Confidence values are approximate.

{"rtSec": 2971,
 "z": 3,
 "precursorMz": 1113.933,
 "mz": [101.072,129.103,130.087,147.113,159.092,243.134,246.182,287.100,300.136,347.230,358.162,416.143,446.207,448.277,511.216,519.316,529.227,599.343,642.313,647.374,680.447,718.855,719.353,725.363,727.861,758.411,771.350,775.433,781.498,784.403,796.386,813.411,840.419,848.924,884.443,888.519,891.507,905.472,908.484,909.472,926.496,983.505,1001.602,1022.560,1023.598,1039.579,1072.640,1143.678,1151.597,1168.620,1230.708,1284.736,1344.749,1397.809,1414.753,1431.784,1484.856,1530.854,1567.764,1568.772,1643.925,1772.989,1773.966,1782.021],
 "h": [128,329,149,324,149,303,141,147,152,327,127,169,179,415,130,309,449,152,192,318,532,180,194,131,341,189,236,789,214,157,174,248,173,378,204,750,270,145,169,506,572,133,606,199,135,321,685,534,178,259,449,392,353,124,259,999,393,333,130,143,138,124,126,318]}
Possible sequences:
- QAQKDELILEGNDIELVSNSAALIQQATTVK [0.99]
Chemical formula: C143H243N39O52 | Matched intensity: 74% | Cleavages seen: 22 of 30 | From protein: Large ribosomal subunit protein uL6 (RPL9, P32969) | Protein positions: 138-168 | Taxon: Homo sapiens
Ion assignments: {"147.113": "y1", "246.182": "y2", "347.230": "y3", "448.277": "y4", "519.316": "y5", "647.374": "y6", "775.433": "y7", "888.519": "y8", "1001.602": "y9", "1072.640": "y10", "1143.678": "y11", "1230.708": "y12", "1344.749": "y13", "1431.784": "y14", "1530.854": "y15", "1643.925": "y16", "1772.989": "y17", "813.411": "b7", "926.496": "b8", "1039.579": "b9", "1168.620": "b10", "727.861": "b13^2+", "784.403": "b14^2+", "848.924": "b15^2+", "905.472": "b16^2+", "129.103": "y1-H2O", "130.087": "y1-NH3", "758.411": "y7-NH3", "1414.753": "y14-NH3", "796.386": "b7-NH3", "908.484": "b8-H2O", "909.472": "b8-NH3", "1022.560": "b9-NH3", "1151.597": "b10-NH3", "718.855": "b13-H2O^2+", "719.353": "b13-NH3^2+", "840.419": "b15-NH3^2+", "101.072": "a1", "243.134": "int. EL", "287.100": "int. GND", "358.162": "int. DEL", "416.143": "int. EGND"}

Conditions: Origin (species): Homo sapiens. For these spectra the fragmentation method was HCD.